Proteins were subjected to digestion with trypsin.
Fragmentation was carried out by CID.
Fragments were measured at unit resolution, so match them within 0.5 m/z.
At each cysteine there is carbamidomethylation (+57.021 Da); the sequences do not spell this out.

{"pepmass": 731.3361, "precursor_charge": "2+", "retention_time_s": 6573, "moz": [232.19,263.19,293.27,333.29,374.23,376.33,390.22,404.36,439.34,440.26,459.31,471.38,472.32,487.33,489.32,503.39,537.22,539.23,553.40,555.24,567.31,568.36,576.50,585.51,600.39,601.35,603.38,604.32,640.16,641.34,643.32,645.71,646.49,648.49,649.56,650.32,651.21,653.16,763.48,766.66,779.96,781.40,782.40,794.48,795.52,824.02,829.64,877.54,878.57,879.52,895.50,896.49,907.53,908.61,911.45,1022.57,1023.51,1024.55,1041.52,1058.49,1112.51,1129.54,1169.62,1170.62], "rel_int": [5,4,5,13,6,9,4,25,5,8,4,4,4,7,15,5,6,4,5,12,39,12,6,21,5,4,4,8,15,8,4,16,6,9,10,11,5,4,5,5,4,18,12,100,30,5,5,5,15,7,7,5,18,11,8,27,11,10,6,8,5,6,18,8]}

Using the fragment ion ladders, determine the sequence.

The neutral mass is 1460.658 Da for the 2+ precursor at m/z 731.3361.

With water plus a proton (19.018) as the starting point, the y ladder from the C-terminus reads:
y2 232.19: +213.17 = possibly G + R, or N + V
y3 333.29: +101.10 = T
y4 404.36: +71.07 = A
y5 567.31: +162.95 = Y
y7 794.48: +227.17 = possibly A + R, or K/Q + V, or L/I + N
y8 907.53: +113.05 = L/I
y9 1022.57: +115.04 = D
y10 1169.62: +147.05 = maybe F, or M(+15.99)
The last y ion falls 292.04 short of MH+, which corresponds to possibly E + Y

The b ladder begins at 1.007 (a proton) and is read from the N-terminus:
b2 293.27: +292.26 = possibly E + Y
b3 440.26: +146.99 = maybe F, or M(+15.99)
b4 555.24: +114.98 = D
b6 781.40: +226.16 = possibly E + P, or L/I + L/I
b7 895.50: +114.10 = N
b8 1058.49: +162.99 = Y
b9 1129.54: +71.05 = A
From the end of the b ladder to the whole peptide (MH+, less water): 314.11 = possibly K/Q + W

Given the precursor mass, the b ion at 781.40 and the y ion at 794.48 break bonds that are 113.21 apart: L/I

Partial sequence: <292.26><146.99>DLLNYAT<213.17>. Read L as L or I.

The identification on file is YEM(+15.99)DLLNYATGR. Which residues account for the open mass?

The gap of 292.26 is YE, calculated 292.106.
The gap of 146.99 is M(+15.99), calculated 147.035.
The gap of 213.17 is GR, calculated 213.123.
Calculated mass 1460.661 Da; observed 1460.658 Da.

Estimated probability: 0.99
Peak identities:
mz,ion
232.19,y2 +GR
333.29,y3 +T
404.36,y4 +A
567.31,y5 +Y
794.48,y7 +LN
907.53,y8 +L
1022.57,y9 +D
1169.62,y10 +M(+15.99)
585.51,y10^2
293.27,b2 +YE
440.26,b3 +M(+15.99)
555.24,b4 +D
781.40,b6 +LL
895.50,b7 +N
1058.49,b8 +Y
1129.54,b9 +A
537.22,b4-H2O
650.32,b5-H2O
763.48,b6-H2O
877.54,b7-H2O
1041.52,b8-NH3
1112.51,b9-NH3
568.36,y5 M+1
651.21,b5-H2O M+1
782.40,b6 M+1
795.52,y7 M+1
896.49,b7 M+1
908.61,y8 M+1
1023.51,y9 M+1
1170.62,y10 M+1